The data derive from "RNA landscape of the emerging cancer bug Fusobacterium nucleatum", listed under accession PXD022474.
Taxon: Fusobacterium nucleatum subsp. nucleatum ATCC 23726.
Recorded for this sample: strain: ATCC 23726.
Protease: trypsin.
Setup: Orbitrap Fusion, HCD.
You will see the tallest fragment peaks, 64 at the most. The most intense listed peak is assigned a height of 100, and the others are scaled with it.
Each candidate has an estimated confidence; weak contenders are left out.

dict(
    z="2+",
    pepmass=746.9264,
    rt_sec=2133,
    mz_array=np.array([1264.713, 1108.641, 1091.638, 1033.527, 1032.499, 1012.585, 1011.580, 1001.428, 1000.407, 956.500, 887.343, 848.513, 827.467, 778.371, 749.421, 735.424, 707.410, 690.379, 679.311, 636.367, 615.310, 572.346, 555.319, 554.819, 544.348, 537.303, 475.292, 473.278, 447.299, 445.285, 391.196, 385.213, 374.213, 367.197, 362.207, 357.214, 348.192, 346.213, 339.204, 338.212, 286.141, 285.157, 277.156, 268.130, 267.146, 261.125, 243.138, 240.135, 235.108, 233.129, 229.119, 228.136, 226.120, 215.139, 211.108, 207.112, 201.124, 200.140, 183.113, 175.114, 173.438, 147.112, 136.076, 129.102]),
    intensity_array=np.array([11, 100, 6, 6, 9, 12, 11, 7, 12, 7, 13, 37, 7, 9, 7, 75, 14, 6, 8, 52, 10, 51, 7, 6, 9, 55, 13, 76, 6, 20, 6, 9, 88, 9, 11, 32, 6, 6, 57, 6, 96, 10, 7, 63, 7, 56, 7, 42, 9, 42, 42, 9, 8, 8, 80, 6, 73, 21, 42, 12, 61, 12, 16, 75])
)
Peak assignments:
129.10: y1-H2O
136.08: immonium Y
147.11: y1
201.12: a2
211.11: b2-H2O
229.12: b2
268.13: b3-H2O
277.16: internal YI
286.14: b3
357.21: y3-NH3
362.21: internal VVY
367.20: b4-H2O
385.21: b4
391.20: internal YLN
473.28: internal VPYI
475.29: internal YIVV
537.30: y4
554.82: y9 2+
555.32: y9 2+ 13C
572.35: internal PYIVV
636.37: y5
848.51: y7
1011.58: y8
1012.59: y8 13C
1108.64: y9
1264.71: y11
Peptide call: Q(deam)VGVPYIVVYLNK, 0.99
Elemental formula: C72H113N15O19 | Theoretical neutral mass: 1491.8337 Da | Mass error: +3.0 ppm | Matched intensity: 57% | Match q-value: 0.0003 | Source protein: Elongation factor Tu (tuf, Q8R603) | Residues: 125-137 | Observed mass: 1491.838 Da